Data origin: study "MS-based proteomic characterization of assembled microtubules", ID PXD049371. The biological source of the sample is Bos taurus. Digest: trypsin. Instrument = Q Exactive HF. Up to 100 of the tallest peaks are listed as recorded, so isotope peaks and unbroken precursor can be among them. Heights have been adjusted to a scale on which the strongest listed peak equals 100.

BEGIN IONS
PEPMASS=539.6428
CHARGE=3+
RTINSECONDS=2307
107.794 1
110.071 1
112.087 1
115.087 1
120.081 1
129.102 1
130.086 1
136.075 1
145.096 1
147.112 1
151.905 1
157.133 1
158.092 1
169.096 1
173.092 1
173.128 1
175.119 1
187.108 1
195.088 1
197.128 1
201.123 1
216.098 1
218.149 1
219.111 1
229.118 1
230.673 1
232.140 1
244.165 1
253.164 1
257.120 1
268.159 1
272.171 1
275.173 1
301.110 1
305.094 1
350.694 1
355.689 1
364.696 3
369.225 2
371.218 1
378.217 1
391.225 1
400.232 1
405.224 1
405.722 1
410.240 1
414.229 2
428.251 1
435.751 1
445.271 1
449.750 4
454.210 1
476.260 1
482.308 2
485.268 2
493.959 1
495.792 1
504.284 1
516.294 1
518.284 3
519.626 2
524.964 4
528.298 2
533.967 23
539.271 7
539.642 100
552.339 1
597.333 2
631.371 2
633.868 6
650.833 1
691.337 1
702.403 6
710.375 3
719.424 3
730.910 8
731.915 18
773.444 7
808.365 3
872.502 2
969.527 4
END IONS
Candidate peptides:
* HGRYLTVAAIFRGR 99%
Error: +0.4 ppm
Bonds covered: 12 of 13
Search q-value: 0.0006
Order not shown by the fragments: F11-R12
Interpreted peaks:
imm(H)	110.071
imm(R-NH3)	112.087
imm(F)	120.081
imm(Y)	136.075
y1-NH3	158.092
int. TV-CO	173.128
y1	175.119
b2	195.088
int. TV	201.123
y2	232.140
y4++	268.159
b6-H2O++	355.689
b6++	364.696
y3-NH3	371.218
b7-H2O++	405.224
b7-NH3++	405.722
b7++	414.229
y8++	445.271
b8++	449.750
b9-H2O++	476.260
b9++	485.268
y13+++	493.959
y9++	495.792
y4-NH3	518.284
prec-NH3+++	533.967
prec+++	539.642
y10++	552.339
y5-NH3	631.371
y11++	633.868
y6-NH3	702.403
b6-H2O	710.375
y6	719.424
y13-NH3++	731.915
y7-NH3	773.444
y8-NH3	872.502
b9	969.527